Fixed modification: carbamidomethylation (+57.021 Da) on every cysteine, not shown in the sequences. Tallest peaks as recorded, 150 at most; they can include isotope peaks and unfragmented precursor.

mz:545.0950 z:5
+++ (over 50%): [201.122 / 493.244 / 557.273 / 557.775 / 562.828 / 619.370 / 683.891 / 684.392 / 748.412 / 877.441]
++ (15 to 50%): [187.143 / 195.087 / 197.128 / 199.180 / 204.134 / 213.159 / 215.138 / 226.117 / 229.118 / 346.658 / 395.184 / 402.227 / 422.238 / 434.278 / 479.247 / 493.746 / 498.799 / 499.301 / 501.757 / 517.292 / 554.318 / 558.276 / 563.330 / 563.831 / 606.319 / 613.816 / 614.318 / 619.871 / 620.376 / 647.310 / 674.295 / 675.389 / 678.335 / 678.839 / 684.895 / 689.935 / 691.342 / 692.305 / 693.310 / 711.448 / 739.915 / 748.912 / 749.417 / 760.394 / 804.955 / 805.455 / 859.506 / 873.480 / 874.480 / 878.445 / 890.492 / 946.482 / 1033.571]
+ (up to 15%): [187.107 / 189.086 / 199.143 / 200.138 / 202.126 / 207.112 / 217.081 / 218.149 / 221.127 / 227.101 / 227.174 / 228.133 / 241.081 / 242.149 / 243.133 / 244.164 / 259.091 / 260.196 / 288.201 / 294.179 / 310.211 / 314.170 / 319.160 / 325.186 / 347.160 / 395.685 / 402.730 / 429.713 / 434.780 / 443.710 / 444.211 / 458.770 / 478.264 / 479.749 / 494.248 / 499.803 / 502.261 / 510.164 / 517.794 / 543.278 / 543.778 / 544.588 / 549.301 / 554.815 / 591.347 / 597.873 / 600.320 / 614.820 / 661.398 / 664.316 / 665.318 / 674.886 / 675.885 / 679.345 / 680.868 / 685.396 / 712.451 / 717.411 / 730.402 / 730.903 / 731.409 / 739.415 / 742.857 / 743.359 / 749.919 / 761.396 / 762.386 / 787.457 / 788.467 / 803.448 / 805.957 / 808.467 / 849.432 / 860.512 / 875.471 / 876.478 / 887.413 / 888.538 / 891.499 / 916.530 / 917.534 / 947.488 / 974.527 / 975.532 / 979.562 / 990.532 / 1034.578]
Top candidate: HGSVSSHPPVQIEELQERPGGILVR (very high)
Chemical formula: C118H193N37O37
Calculated monoisotopic mass: 2720.4358 Da
Mass error: +1.0 ppm
Matched intensity: 60%
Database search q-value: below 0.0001
Source protein: Cytokine receptor-like factor 3 (LOC115575493, A0A671X5X8)
Protein positions: 170-194
Organism: Sparus aurata
Observed mass: 2720.439 Da
Ion assignments: 711.448 is y7 | 434.278 is y8^2 | 498.799 is y9^2 | 562.828 is y10^2 | 619.370 is y11^2 | 683.891 is y12^2 | 748.412 is y13^2 | 804.955 is y14^2 | 195.087 is b2 | 692.305 is b7 | 346.658 is b7^2 | 395.184 is b8^2 | 443.710 is b9^2 | 493.244 is b10^2 | 557.273 is b11^2 | 613.816 is b12^2 | 678.335 is b13^2 | 742.857 is b14^2 | 979.562 is y9-NH3 | 554.318 is y10-NH3^2 | 674.886 is y12-H2O^2 | 674.295 is b7-H2O | 664.316 is a7 | 187.107 is internal SV | 197.128 is internal PV | 199.180 is internal IL-CO | 200.138 is internal VQ-CO | 213.159 is internal LV | 215.138 is internal IE-CO | 227.174 is internal IL | 228.133 is internal VQ | 241.081 is internal EE-H2O | 242.149 is internal QI | 243.133 is internal IE | 259.091 is internal EE | 294.179 is internal PPV | 325.186 is internal PVQ | 422.238 is internal PPVQ | 347.160 is b7^2 13C | 395.685 is b8^2 13C | 434.780 is y8^2 13C | 444.211 is b9^2 13C | 493.746 is b10^2 13C | 494.248 is b10^2 13C2 | 499.301 is y9^2 13C | 499.803 is y9^2 13C2 | 554.815 is y10-NH3^2 13C | 557.775 is b11^2 13C | 558.276 is b11^2 13C2 | 563.330 is y10^2 13C | 563.831 is y10^2 13C2 | 614.318 is b12^2 13C | 614.820 is b12^2 13C2 | 619.871 is y11^2 13C | 620.376 is y11^2 13C2 | 665.318 is a7 13C | 675.389 is y12-H2O^2 13C | 675.885 is y12-H2O^2 13C2 | 678.839 is b13^2 13C | 679.345 is b13^2 13C2 | 684.392 is y12^2 13C | 684.895 is y12^2 13C2 | 685.396 is y12^2 13C3 | 693.310 is b7 13C | 712.451 is y7 13C | 743.359 is b14^2 13C | 748.912 is y13^2 13C | 749.417 is y13^2 13C2 | 749.919 is y13^2 13C3 | 805.455 is y14^2 13C | 805.957 is y14^2 13C2

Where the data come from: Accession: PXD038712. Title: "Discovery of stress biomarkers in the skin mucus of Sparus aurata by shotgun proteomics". Species: Sparus aurata. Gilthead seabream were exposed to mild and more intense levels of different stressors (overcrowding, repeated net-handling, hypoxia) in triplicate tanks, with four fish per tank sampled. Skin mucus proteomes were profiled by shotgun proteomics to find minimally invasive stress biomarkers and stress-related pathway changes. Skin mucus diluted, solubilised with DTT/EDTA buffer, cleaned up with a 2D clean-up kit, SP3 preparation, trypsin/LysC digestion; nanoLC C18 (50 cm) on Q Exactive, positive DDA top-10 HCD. The protease here was trypsin. The data come from Q Exactive.